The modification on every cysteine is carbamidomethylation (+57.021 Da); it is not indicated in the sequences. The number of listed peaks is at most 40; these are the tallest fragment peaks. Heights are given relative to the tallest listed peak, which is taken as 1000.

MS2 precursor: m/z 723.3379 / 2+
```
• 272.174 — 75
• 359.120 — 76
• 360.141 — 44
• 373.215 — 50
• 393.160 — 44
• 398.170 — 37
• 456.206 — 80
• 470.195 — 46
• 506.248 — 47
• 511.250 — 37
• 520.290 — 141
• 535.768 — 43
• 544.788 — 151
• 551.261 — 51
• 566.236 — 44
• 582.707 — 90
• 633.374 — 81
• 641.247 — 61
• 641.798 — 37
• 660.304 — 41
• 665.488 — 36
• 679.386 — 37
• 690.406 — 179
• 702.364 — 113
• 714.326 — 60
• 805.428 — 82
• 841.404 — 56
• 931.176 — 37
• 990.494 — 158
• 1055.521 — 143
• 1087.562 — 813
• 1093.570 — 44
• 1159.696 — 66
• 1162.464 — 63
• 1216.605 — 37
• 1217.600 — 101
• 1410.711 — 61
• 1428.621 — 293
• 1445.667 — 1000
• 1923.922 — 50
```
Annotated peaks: no assignments
Interpretation: no peptide assigned
Precursor neutral mass: 1444.661 Da

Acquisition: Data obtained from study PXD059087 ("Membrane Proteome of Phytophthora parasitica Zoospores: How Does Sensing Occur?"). This one is from Phytophthora nicotianae. Sample conditions: material: zoospore flagella membrane fraction; time: zoospore stage; medium: V8 liquid medium, then 2% water agar for 7 days, zoospores released in water; extract: membrane-enriched (Mem-PER), SDS-PAGE gel band in-gel tryptic digest. Cleaved with trypsin. Data were collected on timsTOF Pro.